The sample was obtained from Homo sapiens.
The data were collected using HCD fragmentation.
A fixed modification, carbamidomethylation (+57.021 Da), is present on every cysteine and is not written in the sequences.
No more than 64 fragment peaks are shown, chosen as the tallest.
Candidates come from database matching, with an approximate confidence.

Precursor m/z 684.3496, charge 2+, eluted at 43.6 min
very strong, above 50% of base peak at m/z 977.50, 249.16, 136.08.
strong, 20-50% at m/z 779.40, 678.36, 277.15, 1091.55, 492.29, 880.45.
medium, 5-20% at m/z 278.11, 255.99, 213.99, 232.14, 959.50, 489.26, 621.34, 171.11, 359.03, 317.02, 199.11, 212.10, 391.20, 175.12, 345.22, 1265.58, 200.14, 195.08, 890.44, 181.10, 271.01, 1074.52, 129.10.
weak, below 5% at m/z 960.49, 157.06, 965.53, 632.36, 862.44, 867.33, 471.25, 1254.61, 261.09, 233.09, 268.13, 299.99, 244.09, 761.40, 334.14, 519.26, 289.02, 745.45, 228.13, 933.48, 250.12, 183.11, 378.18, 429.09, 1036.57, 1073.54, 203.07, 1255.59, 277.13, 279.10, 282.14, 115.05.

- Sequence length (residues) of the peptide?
  A total of 12 residues.

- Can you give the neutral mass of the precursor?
  It is 1366.685 Da, since (m/z − 1.00728) × 2 gives that value.

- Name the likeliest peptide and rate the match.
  {"IYNPTTGEFLGR": "99%"}

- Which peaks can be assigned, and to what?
  175.12 y(1); 232.14 y(2); 345.22 y(3); 492.29 y(4); 621.34 y(5); 678.36 y(6); 779.40 y(7); 880.45 y(8); 977.50 y(9); 489.26 y(9)^2; 1091.55 y(10); 1254.61 y(11); 277.15 b(2); 391.20 b(3); 761.40 y(7)-H2O; 862.44 y(8)-H2O; 959.50 y(9)-H2O; 1073.54 y(10)-H2O; 1074.52 y(10)-NH3; 249.16 a(2); 171.11 internal LG; 181.10 internal PT-H2O; 199.11 internal PT; 212.10 internal NP; 250.12 internal YN-CO; 278.11 internal YN; 334.14 internal GEF; 136.08 immonium Y

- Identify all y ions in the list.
  y1, y2, y3, y4, y5, y6, y7, y8, y9, y10 and y11.

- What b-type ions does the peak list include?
  b2 and b3.